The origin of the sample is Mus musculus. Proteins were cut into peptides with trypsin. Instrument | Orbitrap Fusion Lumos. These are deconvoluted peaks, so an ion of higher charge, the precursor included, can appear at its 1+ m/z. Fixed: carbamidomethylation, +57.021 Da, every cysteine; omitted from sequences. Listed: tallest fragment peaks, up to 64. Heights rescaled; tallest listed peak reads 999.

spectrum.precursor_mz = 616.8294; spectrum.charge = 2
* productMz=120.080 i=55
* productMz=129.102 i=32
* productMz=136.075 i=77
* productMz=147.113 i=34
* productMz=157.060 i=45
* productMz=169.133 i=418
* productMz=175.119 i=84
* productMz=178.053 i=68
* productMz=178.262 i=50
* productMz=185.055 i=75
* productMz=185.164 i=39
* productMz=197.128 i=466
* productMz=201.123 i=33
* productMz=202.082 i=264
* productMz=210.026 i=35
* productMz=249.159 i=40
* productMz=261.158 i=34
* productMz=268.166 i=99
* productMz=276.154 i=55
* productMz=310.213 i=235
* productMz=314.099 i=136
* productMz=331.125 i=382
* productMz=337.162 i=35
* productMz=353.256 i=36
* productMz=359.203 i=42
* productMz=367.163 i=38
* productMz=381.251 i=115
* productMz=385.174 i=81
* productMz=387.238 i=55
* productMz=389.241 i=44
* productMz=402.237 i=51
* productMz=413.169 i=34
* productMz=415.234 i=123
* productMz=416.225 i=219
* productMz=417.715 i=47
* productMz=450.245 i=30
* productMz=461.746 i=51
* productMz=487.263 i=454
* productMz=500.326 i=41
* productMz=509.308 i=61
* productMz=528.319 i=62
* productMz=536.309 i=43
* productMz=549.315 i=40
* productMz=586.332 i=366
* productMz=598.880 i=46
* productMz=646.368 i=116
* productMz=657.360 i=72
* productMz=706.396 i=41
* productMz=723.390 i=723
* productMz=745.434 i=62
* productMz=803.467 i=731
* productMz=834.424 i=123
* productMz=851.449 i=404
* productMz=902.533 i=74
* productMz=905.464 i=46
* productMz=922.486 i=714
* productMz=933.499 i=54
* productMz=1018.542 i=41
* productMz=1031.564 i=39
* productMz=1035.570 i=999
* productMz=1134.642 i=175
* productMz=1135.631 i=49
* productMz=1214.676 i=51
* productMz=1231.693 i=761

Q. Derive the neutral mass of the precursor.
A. The neutral mass is 1231.644 Da, from (m/z − 1.00728) × 2.

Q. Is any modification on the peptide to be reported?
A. No modifications to list.

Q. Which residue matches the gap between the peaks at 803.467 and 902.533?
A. Taking the difference yields 99.066, in agreement with valine (V), residue mass 99.068.

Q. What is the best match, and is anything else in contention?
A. SNEVPGLFIEK (99%)

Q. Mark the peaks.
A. 803.467 [y(7)] | 331.125 [b(3)] | 202.082 [b(2)] | 314.099 [b(3)-NH3] | 185.055 [b(2)-NH3] | 902.533 [y(8)] | 120.080 [Imm-F] | 276.154 [y(2)] | 402.237 [y(7)++] | 389.241 [y(3)] | 536.309 [y(4)] | 147.113 [y(1)] | 413.169 [b(4)-NH3] | 129.102 [y(1)-H2O]

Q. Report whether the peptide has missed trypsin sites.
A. No site was missed.

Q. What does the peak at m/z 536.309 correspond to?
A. Peak at m/z 536.309, assigned y(4): the last 4 residues (FIEK), charge 1+.